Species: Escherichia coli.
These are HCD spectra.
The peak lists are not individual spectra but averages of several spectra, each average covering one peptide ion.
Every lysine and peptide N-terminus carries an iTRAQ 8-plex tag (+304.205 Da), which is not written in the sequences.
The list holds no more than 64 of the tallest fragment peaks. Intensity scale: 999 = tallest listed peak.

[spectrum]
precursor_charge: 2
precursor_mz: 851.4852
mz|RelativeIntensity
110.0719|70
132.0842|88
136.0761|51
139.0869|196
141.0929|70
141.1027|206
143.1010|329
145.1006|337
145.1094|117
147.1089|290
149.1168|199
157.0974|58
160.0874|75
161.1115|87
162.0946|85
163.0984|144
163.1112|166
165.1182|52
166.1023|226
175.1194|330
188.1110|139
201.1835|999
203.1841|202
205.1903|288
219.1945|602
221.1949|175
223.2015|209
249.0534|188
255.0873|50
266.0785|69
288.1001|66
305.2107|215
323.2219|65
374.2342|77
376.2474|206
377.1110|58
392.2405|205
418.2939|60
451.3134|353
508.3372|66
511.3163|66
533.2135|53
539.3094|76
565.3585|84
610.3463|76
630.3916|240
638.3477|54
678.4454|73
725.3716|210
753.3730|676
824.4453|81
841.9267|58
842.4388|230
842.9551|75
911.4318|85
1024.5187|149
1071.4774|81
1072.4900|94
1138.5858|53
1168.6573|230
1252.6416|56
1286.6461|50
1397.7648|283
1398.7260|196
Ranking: {"SFADEGLLNK": 0.90}
Mods: only the fixed ones; Molecular formula: C62[13C]14H124N18[15N]2O23; Calculated monoisotopic mass: 1700.9559 Da; Intensity explained: 15%; Protein match: L-cystine-binding protein TcyJ (tcyJ, P0AEM9); Taxon: Escherichia coli; Order not shown by the fragments: E5-G6
Peak labels: [(305.2107, "tag ion"), (392.2405, "b1"), (451.3134, "y1"), (511.3163, "a2"), (539.3094, "b2"), (565.3585, "y2"), (610.3463, "b3"), (678.4454, "y3"), (725.3716, "b4"), (842.9551, "precursor-NH3++"), (911.4318, "b6"), (1024.5187, "b7")]